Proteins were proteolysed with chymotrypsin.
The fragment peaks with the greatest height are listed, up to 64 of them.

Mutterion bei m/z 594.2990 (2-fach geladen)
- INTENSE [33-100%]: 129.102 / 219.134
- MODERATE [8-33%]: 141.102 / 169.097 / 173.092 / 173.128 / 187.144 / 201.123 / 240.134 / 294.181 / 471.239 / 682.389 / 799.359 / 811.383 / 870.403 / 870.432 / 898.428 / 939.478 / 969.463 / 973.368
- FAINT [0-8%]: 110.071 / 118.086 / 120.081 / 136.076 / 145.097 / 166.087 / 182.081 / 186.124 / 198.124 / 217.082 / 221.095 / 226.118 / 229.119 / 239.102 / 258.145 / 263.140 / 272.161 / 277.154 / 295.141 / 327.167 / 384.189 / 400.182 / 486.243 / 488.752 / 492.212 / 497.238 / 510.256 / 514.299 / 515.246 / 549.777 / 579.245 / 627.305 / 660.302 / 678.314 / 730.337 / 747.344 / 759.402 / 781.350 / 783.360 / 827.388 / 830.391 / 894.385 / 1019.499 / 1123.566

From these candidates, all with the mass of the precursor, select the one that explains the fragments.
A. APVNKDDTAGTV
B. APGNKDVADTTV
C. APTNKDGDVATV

C, namely APTNKDGDVATV.

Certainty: 99%
Fragment ions:
  118.09 y1+
  141.10 a2+
  169.10 b2+
  201.12 y2-H2O+
  219.13 y2+
  272.16 y3-H2O+
  384.19 b4+
  400.18 b8++
  510.26 y10++
  549.78 y11-H2O++
  627.31 b6+
  781.35 b8-H2O+
  799.36 b8+
  870.43 a9+
  898.43 b9+
  969.46 b10+
  1019.50 y10+